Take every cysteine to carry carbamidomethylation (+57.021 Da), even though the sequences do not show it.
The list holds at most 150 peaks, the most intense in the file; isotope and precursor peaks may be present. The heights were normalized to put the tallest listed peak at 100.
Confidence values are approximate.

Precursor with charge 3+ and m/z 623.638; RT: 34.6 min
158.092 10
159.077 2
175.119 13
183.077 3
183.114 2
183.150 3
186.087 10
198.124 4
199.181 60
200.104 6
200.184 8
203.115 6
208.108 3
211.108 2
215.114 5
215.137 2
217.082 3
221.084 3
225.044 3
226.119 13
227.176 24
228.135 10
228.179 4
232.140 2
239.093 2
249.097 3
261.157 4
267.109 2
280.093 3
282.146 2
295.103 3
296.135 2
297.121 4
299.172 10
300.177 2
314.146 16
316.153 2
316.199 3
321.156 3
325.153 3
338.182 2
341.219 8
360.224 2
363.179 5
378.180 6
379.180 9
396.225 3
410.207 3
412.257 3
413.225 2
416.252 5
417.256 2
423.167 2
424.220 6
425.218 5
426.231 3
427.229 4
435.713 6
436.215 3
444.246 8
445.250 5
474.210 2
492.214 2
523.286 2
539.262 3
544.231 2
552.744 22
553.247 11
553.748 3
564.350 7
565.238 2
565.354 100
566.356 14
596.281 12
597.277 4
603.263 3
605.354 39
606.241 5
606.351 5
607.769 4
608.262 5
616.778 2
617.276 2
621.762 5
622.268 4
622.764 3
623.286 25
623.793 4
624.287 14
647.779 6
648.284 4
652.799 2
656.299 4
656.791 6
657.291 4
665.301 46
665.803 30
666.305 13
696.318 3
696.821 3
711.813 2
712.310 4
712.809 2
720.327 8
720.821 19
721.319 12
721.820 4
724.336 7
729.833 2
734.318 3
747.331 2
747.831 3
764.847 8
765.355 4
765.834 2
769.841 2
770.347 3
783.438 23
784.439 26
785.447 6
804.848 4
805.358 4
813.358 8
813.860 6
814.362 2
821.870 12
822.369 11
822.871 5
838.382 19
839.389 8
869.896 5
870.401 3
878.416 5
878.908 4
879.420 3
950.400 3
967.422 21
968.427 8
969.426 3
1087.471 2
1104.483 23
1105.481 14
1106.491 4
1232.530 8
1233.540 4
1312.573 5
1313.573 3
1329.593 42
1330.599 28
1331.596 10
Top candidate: ILNAQPQHENQGNSYR
Match confidence: 0.99
Could also be: none found
Elemental formula: C78H121N27O27
Intensity explained: 60%
Bond coverage: 15 of 15
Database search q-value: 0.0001
Measured neutral mass: 1867.892 Da
Order not fixed by the main ion series: none
Annotation: 158.092 [y1-NH3], 175.119 [y1], 186.087 [int. NA], 198.124 [int. QP-CO], 199.181 [a2], 200.104 [int. AQ], 200.184 [a2 iso1], 226.119 [int. QP], 227.176 [b2], 228.135 [int. LN], 228.179 [b2 iso1], 249.097 [int. HE-H2O], 267.109 [int. HE], 299.172 [int. LNA], 300.177 [int. LNA iso1], 314.146 [int. NAQ], 321.156 [y2-NH3], 338.182 [y2], 341.219 [b3], 363.179 [int. PQH], 412.257 [b4], 425.218 [y3], 427.229 [int. LNAQ], 523.286 [b5-NH3], 539.262 [y4], 544.231 [y9-NH3 2+], 552.744 [y9 2+], 553.247 [y9 2+ iso1], 553.748 [y9 2+ iso2], 596.281 [y5], 607.769 [y10-H2O 2+], 608.262 [y10-NH3 2+], 616.778 [y10 2+], 617.276 [y10 2+ iso1], 656.299 [y11-H2O 2+], 656.791 [y11-NH3 2+], 657.291 [y11-NH3 2+ iso1], 665.301 [y11 2+], 665.803 [y11 2+ iso1], 666.305 [y11 2+ iso2], 720.327 [y12-H2O 2+], 720.821 [y12-NH3 2+], 721.319 [y12-NH3 2+ iso1], 721.820 [y12-NH3 2+ iso2], 724.336 [y6], 734.318 [int. PQHENQ], 764.847 [y13 2+], 765.355 [y13 2+ iso1], 813.358 [y14-NH3 2+], 813.860 [y14-NH3 2+ iso1], 814.362 [y14-NH3 2+ iso2], 821.870 [y14 2+], 822.369 [y14 2+ iso1], 822.871 [y14 2+ iso2], 838.382 [y7], 839.389 [y7 iso1], 869.896 [y15-NH3 2+], 870.401 [y15-NH3 2+ iso1], 878.416 [y15 2+], 950.400 [y8-NH3], 967.422 [y8], 968.427 [y8 iso1], 969.426 [y8 iso2], 1087.471 [y9-NH3], 1104.483 [y9], 1105.481 [y9 iso1], 1106.491 [y9 iso2], 1232.530 [y10], 1233.540 [y10 iso1], 1312.573 [y11-NH3], 1313.573 [y11-NH3 iso1], 1329.593 [y11], 1330.599 [y11 iso1], 1331.596 [y11 iso2]

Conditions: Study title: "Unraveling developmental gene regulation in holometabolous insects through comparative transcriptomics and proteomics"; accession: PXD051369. The material is from Bombyx mori. The sample: material: whole animal; time: egg, freshly laid (white); stage: egg. Proteolysis: trypsin. Mass spectrometer Orbitrap Exploris 480, fragmentation HCD.